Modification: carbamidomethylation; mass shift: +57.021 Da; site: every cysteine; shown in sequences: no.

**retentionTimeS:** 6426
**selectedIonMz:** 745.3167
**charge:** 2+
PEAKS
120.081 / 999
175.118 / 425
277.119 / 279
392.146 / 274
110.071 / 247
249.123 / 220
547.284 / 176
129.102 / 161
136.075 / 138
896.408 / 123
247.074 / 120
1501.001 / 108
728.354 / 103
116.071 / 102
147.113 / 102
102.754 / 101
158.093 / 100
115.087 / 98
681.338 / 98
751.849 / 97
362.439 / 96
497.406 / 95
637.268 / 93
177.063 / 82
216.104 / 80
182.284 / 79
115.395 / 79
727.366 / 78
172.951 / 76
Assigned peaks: {"120.081": "Imm-F", "136.075": "Imm-Y", "158.093": "y1-17", "175.118": "y1", "247.074": "DM internal", "249.123": "a2", "277.119": "b2", "392.146": "b3", "547.284": "y5", "896.408": "y8"}
Potential peptides:
- FEDMAAYDATAER, 80%
- something else, 20%

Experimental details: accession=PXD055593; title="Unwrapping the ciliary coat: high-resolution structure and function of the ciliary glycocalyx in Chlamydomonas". The sample was taken from Chlamydomonas reinhardtii. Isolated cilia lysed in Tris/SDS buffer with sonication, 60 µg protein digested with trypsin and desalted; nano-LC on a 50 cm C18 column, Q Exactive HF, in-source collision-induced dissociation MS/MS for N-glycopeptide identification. Experimental condition: strain: M32; genotype: wild type; material: isolated cilia. Protease: trypsin. Data were collected with HCD fragmentation on Q Exactive HF.